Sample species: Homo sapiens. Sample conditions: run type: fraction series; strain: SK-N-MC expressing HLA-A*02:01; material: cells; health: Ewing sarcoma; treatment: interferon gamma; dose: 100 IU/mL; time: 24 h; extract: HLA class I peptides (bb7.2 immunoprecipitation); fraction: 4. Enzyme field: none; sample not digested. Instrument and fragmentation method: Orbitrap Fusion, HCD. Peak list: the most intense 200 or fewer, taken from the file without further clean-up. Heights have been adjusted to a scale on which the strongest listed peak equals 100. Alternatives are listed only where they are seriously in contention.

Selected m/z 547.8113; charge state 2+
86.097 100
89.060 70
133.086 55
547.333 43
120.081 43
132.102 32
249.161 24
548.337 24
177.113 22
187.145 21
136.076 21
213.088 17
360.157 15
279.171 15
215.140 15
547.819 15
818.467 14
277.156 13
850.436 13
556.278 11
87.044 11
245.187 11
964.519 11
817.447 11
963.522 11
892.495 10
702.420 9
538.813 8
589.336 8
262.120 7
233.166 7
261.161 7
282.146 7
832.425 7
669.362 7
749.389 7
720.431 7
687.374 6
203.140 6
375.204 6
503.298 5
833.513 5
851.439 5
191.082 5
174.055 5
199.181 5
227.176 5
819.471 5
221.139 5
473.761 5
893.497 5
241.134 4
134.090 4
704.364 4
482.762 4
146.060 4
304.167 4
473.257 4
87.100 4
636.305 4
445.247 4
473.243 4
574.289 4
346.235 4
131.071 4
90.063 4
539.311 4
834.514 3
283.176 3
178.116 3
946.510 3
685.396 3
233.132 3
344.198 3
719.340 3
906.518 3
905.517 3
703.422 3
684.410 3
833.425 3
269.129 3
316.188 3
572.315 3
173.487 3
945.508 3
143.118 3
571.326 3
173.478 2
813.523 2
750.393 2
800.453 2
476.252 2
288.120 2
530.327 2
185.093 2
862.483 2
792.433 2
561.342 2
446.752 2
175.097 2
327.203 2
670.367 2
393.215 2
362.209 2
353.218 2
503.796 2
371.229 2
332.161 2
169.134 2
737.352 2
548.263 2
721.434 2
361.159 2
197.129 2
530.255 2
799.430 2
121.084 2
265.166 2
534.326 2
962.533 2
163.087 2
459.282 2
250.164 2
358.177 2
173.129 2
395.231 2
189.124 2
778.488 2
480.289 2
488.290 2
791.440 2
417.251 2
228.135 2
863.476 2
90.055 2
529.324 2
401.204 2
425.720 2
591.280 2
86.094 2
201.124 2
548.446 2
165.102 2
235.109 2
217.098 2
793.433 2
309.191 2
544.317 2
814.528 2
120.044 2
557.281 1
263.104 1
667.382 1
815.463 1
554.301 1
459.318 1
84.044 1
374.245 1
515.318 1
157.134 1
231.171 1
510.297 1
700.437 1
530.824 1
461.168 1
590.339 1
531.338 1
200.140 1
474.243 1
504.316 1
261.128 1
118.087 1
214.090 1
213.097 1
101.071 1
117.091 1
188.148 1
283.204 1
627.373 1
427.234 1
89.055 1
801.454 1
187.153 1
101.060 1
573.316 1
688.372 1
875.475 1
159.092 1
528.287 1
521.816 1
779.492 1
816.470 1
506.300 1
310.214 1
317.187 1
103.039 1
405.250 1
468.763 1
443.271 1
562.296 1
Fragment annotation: {"132.102": "y1 +L", "245.187": "y2 +L", "346.235": "y3 +T", "459.318": "y4 +L", "818.467": "y7 +PDF", "277.156": "b2 +YI", "636.305": "b5 +PDF", "749.389": "b6 +L", "850.436": "b7 +T", "963.522": "b8 +L", "227.176": "y2-H2O", "800.453": "y7-H2O", "832.425": "b7-H2O", "945.508": "b8-H2O", "249.161": "a2", "344.198": "int(FLT-H2O)", "360.157": "int(PDF)", "362.209": "int(FLT)", "473.243": "int(IPDF)", "574.289": "int(PDFLT)", "687.374": "int(PDFLTL)", "86.097": "imm L/I", "120.081": "imm F", "136.076": "imm Y", "87.100": "imm L/I iso1", "121.084": "imm F iso1", "250.164": "a2 iso1", "361.159": "int(PDF) iso1", "474.243": "int(IPDF) iso1", "688.372": "int(PDFLTL) iso1", "750.393": "b6 iso1", "801.454": "y7-H2O iso1", "819.471": "y7 iso1", "833.425": "b7-H2O iso1", "851.439": "b7 iso1", "964.519": "b8 iso1"}
Candidate peptides:
  YIPDFLTLL	98%
Mods: none
Chemical formula: C55H83N9O14
Order not fixed by the main ion series: Y1-I2, P3-F5